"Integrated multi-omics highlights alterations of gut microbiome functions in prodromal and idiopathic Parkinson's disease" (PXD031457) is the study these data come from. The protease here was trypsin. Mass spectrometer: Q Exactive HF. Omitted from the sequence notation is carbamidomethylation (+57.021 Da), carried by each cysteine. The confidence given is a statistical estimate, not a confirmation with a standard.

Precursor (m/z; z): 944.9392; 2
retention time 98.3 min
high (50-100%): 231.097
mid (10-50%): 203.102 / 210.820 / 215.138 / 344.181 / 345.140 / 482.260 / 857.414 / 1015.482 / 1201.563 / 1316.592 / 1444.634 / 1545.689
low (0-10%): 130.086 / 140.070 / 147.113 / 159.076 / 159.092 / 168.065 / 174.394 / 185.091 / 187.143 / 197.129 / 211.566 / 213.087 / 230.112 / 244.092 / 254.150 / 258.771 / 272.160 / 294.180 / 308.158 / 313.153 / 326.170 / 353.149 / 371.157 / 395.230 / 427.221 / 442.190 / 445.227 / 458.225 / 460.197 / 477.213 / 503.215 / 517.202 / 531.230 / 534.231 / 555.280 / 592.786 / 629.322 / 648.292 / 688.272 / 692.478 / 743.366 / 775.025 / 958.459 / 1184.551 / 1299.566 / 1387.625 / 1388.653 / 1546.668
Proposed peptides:
1. TEITGADWGTNNFSTFK (confidence 0.99)
Modified residues: none | Elemental formula: C84H121N21O29 | Calculated mass: 1887.8639 Da | Bonds covered: 15 of 16
Fragment ions: y1 +K = 147.113, y2 +F = 294.180, y3 +T = 395.230, y4 +S = 482.260, y5 +F = 629.322, y6 +N = 743.366, y7 +N = 857.414, y8 +T = 958.459, y9 +G = 1015.482, y10 +W = 1201.563, y11 +D = 1316.592, y12 +A = 1387.625, y13 +G = 1444.634, y14 +T = 1545.689, b2 +TE = 231.097, b3 +I = 344.181, b4 +T = 445.227, y1-NH3 = 130.086, y11-NH3 = 1299.566, b2-H2O = 213.087, b3-H2O = 326.170, b4-H2O = 427.221, b6-H2O = 555.280, a2 = 203.102, TG internal = 159.076, IT-CO internal = 187.143, IT-H2O internal = 197.129, IT internal = 215.138, TGA internal = 230.112, GAD internal = 244.092, ITG-H2O internal = 254.150, ITG internal = 272.160, TGAD internal = 345.140, immonium W = 159.092